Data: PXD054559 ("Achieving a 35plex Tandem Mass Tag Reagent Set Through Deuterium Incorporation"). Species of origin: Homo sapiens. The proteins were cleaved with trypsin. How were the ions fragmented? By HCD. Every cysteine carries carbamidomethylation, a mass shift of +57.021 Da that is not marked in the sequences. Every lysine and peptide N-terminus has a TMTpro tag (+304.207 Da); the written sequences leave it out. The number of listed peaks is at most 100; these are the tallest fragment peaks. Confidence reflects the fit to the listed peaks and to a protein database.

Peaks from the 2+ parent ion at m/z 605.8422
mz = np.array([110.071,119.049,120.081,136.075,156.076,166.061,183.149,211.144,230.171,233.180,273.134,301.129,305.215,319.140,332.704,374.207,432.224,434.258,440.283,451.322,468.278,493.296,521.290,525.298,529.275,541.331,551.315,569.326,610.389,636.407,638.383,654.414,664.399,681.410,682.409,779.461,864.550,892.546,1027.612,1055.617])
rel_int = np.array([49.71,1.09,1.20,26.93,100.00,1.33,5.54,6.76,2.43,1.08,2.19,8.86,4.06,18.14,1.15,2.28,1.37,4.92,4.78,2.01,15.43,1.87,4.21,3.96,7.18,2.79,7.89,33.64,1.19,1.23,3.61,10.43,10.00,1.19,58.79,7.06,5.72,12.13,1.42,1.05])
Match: YTLPLYH
How sure: high, 99%
Modifications: only the fixed ones
Monoisotopic mass: 1209.6718 Da
Precursor error: -1.7 ppm
Cleavages seen: 6 of 6
Source protein: Aminopeptidase B (RNPEP, Q9H4A4)
Location: 603-609
Taxon: Homo sapiens
Neutral mass: 1209.670 Da
Specificity: one end was not made by the enzyme
Stretches of unproven order: none
Fragment annotation: Imm-H 110.071, Imm-Y 136.075, y1 156.076, LP-CO internal 183.149, LP internal 211.144, y2-H2O 301.129, intact tag 305.215, y2 319.140, PLY internal 374.207, y3 432.224, a1 440.283, b1 468.278, y4 529.275, a2 541.331, b2-H2O 551.315, b2 569.326, a3 654.414, b3-H2O 664.399, b3 682.409, b4 779.461, a5 864.550, b5 892.546, a6 1027.612, b6 1055.617